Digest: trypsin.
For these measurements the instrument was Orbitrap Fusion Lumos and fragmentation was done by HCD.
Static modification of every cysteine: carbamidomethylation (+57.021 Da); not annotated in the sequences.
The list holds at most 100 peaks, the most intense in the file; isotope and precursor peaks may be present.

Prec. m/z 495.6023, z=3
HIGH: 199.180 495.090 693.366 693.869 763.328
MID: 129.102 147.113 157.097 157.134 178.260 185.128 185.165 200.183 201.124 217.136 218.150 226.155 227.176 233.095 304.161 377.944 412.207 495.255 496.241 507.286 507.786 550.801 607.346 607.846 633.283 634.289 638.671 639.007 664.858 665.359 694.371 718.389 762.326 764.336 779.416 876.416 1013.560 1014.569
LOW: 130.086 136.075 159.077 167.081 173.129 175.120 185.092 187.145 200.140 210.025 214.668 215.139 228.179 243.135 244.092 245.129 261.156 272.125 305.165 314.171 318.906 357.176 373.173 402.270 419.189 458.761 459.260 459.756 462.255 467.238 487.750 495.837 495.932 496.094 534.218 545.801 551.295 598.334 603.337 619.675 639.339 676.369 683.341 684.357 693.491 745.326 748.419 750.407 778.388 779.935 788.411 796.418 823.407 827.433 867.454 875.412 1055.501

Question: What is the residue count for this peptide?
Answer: The peptide is 14 residues long.

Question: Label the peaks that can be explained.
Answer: 147.11 is y1 +K, 218.15 is y2 +A, 402.27 is y4 +AL, 788.41 is y7 +QEE, 458.76 is y8++ +K, 1013.56 is y9 +P, 507.29 is y9++, 550.80 is y10++ +S, 607.35 is y11++ +L, 664.86 is y12++ +D, 693.37 is y13++ +G, 157.10 is b2 +VG, 272.13 is b3 +D, 130.09 is y1-NH3, 200.14 is y2-H2O, 201.12 is y2-NH3, 598.33 is y11-H2O++, 684.36 is y13-H2O++, 129.10 is a2, 314.17 is internal EAL, 373.17 is internal GDLS, 459.26 is y8++ 13C, 507.79 is y9++ 13C, 607.85 is y11++ 13C, 665.36 is y12++ 13C, 693.87 is y13++ 13C, 694.37 is y13++ 13C2, 1014.57 is y9 13C

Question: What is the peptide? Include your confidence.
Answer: VGDLSPKQEEALAK (very high)

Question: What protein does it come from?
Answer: SEC14-like protein 2 (Sec14l2, Q99J08), residues 5 to 18.